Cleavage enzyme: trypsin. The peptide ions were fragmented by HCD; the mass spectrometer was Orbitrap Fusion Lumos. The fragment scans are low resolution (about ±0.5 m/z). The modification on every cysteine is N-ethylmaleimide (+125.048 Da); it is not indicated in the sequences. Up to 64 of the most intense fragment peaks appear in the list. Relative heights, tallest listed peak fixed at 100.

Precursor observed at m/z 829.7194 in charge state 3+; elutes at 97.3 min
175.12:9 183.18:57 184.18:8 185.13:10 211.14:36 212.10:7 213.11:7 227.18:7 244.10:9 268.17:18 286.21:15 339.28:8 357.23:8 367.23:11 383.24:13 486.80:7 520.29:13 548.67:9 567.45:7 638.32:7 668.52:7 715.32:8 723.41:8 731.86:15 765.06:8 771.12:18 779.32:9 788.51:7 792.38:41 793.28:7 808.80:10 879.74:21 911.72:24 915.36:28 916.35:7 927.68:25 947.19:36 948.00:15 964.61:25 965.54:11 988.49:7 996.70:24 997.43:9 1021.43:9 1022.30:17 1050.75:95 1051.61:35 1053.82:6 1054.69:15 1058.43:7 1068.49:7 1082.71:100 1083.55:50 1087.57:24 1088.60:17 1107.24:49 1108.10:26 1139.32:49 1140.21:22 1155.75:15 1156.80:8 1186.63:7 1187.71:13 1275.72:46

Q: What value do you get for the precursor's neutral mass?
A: 2486.136 Da, obtained as 3 × (m/z − 1.00728).

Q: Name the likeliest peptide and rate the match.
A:
* LPIGDVATQYFADRDM[Oxidation]FCAGR [99%]

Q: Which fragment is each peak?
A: 175.12 (y1), 183.18 (a2), 211.14 (b2), 286.21 (y3-17), 548.67 (y8^2+), 567.45 (a6), 638.32 (a7), 715.32 (y11^2+), 792.38 (y20^3+), 911.72 (y14^2+), 947.19 (y15^2+), 996.70 (y16^2+), 1053.82 (y17^2+), 1058.43 (b10), 1082.71 (y18^2+), 1139.32 (y19^2+), 1187.71 (y20^2+)

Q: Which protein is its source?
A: T-complex protein 1 subunit eta (CCT7, Q99832, Homo sapiens), residues 293 to 313 (shared; other genes: 1).